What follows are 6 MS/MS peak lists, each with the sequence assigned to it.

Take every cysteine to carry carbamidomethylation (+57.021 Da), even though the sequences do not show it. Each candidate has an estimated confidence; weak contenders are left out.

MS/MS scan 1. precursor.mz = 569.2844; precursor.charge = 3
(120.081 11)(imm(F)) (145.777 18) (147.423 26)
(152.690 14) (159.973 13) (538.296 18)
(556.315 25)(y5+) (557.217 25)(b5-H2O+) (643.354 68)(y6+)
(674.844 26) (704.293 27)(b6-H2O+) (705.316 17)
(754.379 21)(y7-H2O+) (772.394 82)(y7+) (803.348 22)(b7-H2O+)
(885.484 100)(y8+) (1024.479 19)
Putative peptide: QETTDFVLESGSHKK
Certainty: 0.90
Could also be: none
Molecular formula: C73H116N20O27
Mass error: -0.3 ppm
Bonds covered: 4 of 14

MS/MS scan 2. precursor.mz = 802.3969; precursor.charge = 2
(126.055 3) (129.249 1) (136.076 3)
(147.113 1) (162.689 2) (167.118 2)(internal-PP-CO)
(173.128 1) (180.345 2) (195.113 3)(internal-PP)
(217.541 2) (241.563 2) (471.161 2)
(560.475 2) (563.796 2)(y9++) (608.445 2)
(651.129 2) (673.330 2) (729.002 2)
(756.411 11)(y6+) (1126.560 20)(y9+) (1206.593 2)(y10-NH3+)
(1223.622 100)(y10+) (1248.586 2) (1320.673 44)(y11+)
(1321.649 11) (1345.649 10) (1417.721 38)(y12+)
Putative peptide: DAPPPPSWPEQNLR
Certainty: 0.90
Could also be: none
Molecular formula: C72H106N20O22
Mass error: +0.1 ppm
Bonds covered: 5 of 13

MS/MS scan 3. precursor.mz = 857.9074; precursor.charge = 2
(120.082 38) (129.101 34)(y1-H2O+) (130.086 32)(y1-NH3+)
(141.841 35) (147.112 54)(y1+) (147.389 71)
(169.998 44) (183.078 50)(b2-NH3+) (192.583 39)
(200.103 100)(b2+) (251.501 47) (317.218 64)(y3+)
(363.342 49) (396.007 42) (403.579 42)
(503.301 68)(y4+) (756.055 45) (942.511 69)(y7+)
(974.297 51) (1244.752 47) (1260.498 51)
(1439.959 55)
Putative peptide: AQQNDESYYLWAVK
Certainty: 0.90
Could also be: none
Molecular formula: C78H111N19O25
Mass error: +0.2 ppm
Bonds covered: 5 of 13

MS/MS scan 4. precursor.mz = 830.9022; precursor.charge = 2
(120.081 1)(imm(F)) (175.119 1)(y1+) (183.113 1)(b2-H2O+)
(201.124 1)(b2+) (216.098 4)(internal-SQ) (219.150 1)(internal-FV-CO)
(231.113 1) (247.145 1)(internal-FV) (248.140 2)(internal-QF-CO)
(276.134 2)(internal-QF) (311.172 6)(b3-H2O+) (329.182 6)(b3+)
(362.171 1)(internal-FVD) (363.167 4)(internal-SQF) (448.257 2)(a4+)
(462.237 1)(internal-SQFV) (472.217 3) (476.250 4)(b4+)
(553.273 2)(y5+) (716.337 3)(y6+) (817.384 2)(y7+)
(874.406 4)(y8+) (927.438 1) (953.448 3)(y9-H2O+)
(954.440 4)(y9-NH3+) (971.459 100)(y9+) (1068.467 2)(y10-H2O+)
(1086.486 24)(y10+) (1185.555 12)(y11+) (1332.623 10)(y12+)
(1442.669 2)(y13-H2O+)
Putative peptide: LSQFVDPGTYSSGFR
Certainty: 0.99
Could also be: none
Molecular formula: C75H109N19O24
Mass error: +0.3 ppm
Bonds covered: 10 of 14

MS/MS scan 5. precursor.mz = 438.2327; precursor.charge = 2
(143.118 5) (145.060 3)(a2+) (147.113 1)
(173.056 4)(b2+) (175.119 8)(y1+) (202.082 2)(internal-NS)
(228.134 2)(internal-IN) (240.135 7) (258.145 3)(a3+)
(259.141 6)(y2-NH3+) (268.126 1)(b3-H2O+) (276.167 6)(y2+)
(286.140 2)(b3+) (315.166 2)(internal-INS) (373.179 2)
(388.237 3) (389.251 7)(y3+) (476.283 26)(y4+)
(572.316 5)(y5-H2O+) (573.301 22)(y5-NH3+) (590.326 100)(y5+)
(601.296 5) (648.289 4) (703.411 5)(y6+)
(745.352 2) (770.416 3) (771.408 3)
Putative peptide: DGINSLTR
Certainty: 0.99
Could also be: none
Molecular formula: C35H62N12O14
Mass error: +0.0 ppm
Bonds covered: 6 of 7

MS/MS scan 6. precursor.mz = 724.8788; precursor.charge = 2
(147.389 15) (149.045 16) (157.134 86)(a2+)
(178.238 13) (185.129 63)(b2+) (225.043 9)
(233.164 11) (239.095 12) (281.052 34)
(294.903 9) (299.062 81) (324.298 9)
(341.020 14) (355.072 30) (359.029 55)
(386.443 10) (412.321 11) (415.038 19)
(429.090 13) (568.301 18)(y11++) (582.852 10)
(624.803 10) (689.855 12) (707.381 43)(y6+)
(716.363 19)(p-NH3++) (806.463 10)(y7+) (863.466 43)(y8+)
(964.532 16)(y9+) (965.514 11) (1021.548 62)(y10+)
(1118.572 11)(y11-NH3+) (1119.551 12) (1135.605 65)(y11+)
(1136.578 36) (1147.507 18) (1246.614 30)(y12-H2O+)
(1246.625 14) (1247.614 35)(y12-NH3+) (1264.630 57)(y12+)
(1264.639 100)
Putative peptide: AIENGTGVRPYSGK
Certainty: 0.99
Could also be: none
Molecular formula: C62H101N19O21
Mass error: +0.8 ppm
Bonds covered: 7 of 13

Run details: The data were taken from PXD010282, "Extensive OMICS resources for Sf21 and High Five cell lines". Species in the dataset: Spodoptera frugiperda and Trichoplusia ni. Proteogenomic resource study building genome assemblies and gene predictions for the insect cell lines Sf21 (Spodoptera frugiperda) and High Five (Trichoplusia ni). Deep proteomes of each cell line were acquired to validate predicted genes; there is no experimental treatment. Proteins were cut into peptides with trypsin. The software merged each recognised isotope cluster into one peak at charge 1.